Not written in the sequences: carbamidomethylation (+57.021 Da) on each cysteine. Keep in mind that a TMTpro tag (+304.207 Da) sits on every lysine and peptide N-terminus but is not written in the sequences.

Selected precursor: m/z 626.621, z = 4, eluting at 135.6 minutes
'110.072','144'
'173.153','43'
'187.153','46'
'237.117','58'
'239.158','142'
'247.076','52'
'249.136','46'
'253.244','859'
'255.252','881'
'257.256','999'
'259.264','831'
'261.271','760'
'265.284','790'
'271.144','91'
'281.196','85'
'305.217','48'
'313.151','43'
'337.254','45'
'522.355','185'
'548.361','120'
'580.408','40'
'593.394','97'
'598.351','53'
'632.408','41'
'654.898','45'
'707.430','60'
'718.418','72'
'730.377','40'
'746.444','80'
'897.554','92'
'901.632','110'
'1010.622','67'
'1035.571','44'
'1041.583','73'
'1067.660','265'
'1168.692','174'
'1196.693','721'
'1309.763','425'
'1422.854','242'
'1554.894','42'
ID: KCLGELICTLNAAK
Certainty: firm
Mods: only the fixed ones
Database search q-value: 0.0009
Residues the ladder does not order: K1-C2, C8-L10, A13-K14
Ion assignments:
- y2, 522.355
- y3, 593.394
- y4, 707.430
- b2, 897.554
- b3, 1010.622
- b4, 1067.660
- b5, 1196.693
- b6, 1309.763
- b7, 1422.854
- a5, 1168.692

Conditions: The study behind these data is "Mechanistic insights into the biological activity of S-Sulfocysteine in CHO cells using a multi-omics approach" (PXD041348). The biological source of the sample is Cricetulus griseus. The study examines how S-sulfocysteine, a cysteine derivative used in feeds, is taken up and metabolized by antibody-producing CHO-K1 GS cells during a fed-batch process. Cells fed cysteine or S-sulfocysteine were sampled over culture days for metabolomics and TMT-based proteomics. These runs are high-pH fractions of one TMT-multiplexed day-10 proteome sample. Sample details: run type: fraction series; strain: CHO-K1 GS; material: cells; extract: tryptic peptides, high pH reversed-phase fraction; fraction: fraction 4. Enzyme: trypsin. MS used: timsTOF Pro.